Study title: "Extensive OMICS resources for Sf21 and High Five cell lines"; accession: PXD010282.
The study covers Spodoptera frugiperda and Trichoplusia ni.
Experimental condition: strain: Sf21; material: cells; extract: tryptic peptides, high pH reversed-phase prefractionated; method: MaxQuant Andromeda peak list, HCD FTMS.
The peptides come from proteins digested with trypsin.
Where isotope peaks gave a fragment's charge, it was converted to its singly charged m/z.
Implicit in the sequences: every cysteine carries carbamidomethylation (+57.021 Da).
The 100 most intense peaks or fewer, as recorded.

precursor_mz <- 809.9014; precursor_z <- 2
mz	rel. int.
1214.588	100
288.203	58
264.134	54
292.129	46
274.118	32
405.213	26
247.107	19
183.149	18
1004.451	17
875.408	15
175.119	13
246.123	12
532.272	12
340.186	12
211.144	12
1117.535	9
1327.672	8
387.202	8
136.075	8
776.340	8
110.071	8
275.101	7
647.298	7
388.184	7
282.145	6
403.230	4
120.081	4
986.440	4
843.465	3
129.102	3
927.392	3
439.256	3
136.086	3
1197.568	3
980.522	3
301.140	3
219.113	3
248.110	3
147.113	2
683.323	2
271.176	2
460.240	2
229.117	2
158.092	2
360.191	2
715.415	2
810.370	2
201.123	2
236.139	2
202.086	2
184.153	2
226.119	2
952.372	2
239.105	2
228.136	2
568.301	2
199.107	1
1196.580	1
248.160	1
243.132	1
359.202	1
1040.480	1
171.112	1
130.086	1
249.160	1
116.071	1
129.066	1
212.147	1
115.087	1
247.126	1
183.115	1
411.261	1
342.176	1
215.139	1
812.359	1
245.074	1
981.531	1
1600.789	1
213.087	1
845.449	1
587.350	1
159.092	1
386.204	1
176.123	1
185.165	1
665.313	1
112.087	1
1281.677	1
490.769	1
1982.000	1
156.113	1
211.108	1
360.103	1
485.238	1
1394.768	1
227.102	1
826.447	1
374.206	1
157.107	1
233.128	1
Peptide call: QYIPLEVEDEDLR
Certainty: confident
Other candidates: none
Mods: none
Elemental formula: C71H111N17O26
Theoretical neutral mass: 1617.7886 Da
Precursor mass error: -0.2 ppm
Share of listed intensity explained: 81%
Cleavages seen: 11 of 12
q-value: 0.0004
Observed mass: 1617.788 Da
Stretches of unproven order: Q1-Y2
Annotation: 112.087 is imm. R-NH3; 136.075 is imm. Y; 157.107 is y1-H2O; 158.092 is y1-NH3; 175.119 is y1; 176.123 is y1+i; 183.149 is internal IP-CO; 184.153 is internal IP-CO+i; 201.123 is internal EV-CO; 211.108 is internal EV-H2O; 211.144 is internal IP; 212.147 is internal IP+i; 215.139 is internal LE-CO; 229.117 is internal EV; 243.132 is internal LE; 245.074 is internal ED; 264.134 is a2; 271.176 is y2-NH3; 274.118 is b2-H2O; 275.101 is b2-NH3; 288.203 is y2; 292.129 is b2; 340.186 is internal PLE; 360.103 is internal DED; 374.206 is internal YIP; 386.204 is y3-NH3; 387.202 is b3-H2O; 388.184 is b3-NH3; 403.230 is y3; 405.213 is b3; 439.256 is internal PLEV; 485.238 is b4-NH3; 532.272 is y4; 568.301 is internal PLEVE; 647.298 is y5; 683.323 is internal PLEVED; 776.340 is y6; 843.465 is b7; 875.408 is y7; 986.440 is y8-H2O; 1004.451 is y8; 1117.535 is y9; 1196.580 is y10-H2O; 1197.568 is y10-NH3; 1214.588 is y10; 1327.672 is y11